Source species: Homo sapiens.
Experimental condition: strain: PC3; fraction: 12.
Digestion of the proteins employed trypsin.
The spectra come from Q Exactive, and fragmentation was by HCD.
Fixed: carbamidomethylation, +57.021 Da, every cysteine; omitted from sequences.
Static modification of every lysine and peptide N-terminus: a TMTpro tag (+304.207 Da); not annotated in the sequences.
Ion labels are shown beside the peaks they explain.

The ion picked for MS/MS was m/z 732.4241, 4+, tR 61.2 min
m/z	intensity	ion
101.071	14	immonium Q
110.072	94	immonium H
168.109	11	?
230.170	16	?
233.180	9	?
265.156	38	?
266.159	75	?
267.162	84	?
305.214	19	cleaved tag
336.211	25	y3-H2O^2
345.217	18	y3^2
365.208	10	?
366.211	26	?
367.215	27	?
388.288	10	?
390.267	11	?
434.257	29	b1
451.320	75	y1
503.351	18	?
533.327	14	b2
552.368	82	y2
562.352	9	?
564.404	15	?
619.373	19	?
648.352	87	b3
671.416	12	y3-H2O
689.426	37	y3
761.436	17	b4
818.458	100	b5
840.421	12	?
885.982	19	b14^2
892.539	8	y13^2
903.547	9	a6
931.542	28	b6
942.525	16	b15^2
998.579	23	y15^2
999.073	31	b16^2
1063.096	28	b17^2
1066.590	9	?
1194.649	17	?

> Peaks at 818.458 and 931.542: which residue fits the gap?
Difference 113.084, in line with leucine or isoleucine (L/I) (residue mass 113.084).

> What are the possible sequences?
* EVDIGIPDATGRLEILQIHTK (very strong, 99%)

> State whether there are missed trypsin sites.
The missed-cleavage count is 1, with no cut after R12.